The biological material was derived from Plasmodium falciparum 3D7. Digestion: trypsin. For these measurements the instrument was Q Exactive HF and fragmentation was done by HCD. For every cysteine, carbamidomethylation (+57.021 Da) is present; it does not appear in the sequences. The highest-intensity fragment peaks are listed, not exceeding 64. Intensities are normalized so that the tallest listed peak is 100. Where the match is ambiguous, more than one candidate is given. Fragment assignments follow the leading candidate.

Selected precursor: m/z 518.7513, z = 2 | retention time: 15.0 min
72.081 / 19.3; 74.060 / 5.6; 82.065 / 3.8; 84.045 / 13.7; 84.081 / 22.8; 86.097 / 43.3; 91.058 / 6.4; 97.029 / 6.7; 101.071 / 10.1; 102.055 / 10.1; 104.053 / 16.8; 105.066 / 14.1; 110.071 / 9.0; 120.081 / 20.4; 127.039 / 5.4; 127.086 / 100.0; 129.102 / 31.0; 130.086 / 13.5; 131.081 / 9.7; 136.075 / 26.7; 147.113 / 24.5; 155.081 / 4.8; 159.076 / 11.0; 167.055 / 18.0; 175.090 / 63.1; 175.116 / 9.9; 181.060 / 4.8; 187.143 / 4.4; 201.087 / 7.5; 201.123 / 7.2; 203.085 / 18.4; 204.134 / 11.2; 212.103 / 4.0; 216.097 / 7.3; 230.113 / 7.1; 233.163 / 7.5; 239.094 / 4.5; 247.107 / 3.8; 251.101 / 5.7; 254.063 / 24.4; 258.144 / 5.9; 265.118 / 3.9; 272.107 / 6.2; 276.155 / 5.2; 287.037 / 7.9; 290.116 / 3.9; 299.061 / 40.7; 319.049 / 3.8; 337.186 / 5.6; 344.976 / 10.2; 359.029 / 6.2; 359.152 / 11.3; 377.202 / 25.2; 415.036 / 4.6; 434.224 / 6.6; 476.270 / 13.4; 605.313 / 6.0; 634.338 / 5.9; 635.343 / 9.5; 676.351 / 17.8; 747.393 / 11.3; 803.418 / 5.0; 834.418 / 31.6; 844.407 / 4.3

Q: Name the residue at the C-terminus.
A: Lysine, K.

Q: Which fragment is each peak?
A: 72.081: imm(V); 74.060: imm(T); 84.045: imm(E-H2O); 84.081: imm(K-NH3); 102.055: imm(E); 104.053: imm(M); 129.102: y1-H2O; 130.086: y1-NH3; 147.113: y1; 175.090: a2; 203.085: b2; 212.103: int. SAA-H2O; 230.113: int. SAA; 258.144: y2-H2O; 272.107: b3-H2O; 276.155: y2; 290.116: b3; 377.202: y3; 476.270: y4; 605.313: y5; 676.351: y6; 747.393: y7; 834.418: y8

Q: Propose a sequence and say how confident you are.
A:
1. AMSAAEVTEK, high

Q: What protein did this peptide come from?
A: ADP-ribosylation factor 1 (ARF1, Q7KQL3), residues 133 to 142.

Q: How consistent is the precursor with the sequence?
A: The calculated m/z is 518.7526, so the error is -2.5 ppm.

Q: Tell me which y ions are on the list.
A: y1, y2, y3, y4, y5, y6, y7 and y8.